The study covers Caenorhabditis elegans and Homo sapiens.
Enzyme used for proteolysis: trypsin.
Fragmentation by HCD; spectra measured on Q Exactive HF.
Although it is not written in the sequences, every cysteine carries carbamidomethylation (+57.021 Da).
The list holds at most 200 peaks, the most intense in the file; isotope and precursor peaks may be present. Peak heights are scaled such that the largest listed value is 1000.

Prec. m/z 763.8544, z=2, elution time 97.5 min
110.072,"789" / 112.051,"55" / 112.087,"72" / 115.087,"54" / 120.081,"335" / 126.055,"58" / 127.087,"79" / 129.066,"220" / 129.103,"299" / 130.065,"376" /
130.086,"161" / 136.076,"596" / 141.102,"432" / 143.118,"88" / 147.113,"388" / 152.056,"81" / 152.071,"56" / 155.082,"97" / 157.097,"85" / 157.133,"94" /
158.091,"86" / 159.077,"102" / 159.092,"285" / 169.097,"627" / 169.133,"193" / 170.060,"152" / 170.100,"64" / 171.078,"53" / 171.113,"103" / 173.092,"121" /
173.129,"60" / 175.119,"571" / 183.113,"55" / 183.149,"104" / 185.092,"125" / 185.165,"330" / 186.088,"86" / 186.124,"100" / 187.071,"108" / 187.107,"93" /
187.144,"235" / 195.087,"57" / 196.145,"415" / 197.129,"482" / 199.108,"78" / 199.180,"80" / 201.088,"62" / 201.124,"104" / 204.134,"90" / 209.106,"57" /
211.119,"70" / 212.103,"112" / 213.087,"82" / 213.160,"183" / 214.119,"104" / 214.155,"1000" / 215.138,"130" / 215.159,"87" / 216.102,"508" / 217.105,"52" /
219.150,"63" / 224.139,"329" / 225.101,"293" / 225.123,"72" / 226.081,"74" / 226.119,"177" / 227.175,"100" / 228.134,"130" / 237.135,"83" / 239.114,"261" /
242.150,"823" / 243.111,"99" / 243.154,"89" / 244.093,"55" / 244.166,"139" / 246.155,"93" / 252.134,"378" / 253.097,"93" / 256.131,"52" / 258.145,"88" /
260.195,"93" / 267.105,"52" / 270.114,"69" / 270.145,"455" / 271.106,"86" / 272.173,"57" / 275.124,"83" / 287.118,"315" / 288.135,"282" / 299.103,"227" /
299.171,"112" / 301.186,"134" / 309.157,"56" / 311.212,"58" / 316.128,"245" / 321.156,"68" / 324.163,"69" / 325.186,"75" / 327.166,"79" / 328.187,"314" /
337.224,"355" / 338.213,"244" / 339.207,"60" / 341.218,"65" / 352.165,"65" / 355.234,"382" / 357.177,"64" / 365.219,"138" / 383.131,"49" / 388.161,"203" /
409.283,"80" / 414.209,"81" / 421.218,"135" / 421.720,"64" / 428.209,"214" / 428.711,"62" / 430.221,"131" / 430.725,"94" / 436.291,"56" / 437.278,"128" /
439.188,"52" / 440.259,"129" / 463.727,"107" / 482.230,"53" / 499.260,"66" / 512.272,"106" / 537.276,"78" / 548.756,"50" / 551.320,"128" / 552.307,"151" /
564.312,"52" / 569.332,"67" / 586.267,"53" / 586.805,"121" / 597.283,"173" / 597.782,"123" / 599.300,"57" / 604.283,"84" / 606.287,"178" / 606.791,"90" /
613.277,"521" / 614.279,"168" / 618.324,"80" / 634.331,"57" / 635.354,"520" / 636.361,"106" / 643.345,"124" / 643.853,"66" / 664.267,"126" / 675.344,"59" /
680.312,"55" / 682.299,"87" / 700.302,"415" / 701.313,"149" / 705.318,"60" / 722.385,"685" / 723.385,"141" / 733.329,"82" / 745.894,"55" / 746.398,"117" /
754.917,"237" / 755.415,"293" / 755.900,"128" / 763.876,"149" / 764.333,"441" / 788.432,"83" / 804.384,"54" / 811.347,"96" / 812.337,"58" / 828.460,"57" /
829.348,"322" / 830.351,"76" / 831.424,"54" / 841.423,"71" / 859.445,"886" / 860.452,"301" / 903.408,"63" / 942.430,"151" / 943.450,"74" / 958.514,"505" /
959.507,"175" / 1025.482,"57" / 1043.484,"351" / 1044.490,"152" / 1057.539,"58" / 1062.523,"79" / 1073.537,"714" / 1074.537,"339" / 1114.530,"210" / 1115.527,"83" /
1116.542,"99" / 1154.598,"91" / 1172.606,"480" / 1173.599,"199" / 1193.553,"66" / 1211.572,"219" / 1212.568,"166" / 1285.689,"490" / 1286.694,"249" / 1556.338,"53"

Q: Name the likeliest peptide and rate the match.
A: WEPATIESPQTHM (almost certain, 99%)

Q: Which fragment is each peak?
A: y2 287.118, y3 388.161, y5 613.277, y6 700.302, y7 829.348, y8 942.430, y9 1043.484, y10 1114.530, y11 1211.572, y11++ 606.287, b2 316.128, y6-H2O 682.299, y7-H2O 811.347, y7-NH3 812.337, y9-H2O 1025.482, y10-H2O++ 548.756, y11-H2O 1193.553, y11-H2O++ 597.283, b12-H2O++ 680.312, a2 288.135, imm H 110.072, imm W 159.092, y11-H2O++ isotope 597.782, y11++ isotope 606.791, y5 isotope 614.279, y7 isotope 830.351, y9 isotope 1044.490, y10 isotope 1115.527, y11 isotope 1212.568

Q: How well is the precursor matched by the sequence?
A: The error is +4.7 ppm relative to the theoretical m/z of 763.8508.

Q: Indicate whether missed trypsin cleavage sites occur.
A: No.

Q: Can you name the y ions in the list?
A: y2, y3, y5, y6, y7, y8, y9, y10 and y11.

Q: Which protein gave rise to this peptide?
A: Carboxylesterase type B domain-containing protein (cest-25, Q9BL43, Caenorhabditis elegans), residues 505 to 517.